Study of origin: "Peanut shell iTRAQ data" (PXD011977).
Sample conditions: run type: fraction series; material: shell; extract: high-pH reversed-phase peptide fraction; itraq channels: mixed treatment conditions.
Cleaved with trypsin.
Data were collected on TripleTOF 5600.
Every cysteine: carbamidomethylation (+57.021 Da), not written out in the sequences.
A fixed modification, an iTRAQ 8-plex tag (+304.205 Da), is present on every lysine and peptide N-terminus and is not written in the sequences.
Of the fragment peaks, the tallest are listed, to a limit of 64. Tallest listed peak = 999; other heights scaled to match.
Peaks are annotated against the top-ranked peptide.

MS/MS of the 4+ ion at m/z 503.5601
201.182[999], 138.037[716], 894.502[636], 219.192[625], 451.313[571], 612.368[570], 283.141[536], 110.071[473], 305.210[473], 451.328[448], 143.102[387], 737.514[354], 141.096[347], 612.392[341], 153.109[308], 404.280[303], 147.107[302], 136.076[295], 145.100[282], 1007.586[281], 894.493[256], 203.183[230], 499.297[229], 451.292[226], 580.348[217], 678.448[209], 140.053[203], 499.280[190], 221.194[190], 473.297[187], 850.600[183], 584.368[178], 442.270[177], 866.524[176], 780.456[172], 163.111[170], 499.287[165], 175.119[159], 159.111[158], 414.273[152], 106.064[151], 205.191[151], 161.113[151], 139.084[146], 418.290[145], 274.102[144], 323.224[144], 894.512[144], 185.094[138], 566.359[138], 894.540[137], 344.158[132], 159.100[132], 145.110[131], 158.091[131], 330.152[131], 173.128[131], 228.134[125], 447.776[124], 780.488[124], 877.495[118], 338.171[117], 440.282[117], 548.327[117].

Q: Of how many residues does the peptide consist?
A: 13 residues.

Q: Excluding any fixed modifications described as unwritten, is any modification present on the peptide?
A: No modification to report.

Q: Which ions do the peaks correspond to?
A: y1 = 451.31 | y3 = 678.45 | b1 = 442.27 | b2 = 499.30 | b3 = 612.37 | b5 = 780.46 | b6 = 894.51 | b7 = 1007.59 | y2-NH3 = 548.33 | b6-NH3 = 877.50 | a1 = 414.27 | a3 = 584.37 | imm(H) = 110.07 | intact tag = 305.21

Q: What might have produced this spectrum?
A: HGLPANIVVQLNK (high, 99%)

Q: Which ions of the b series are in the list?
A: b1, b2, b3, b5, b6 and b7.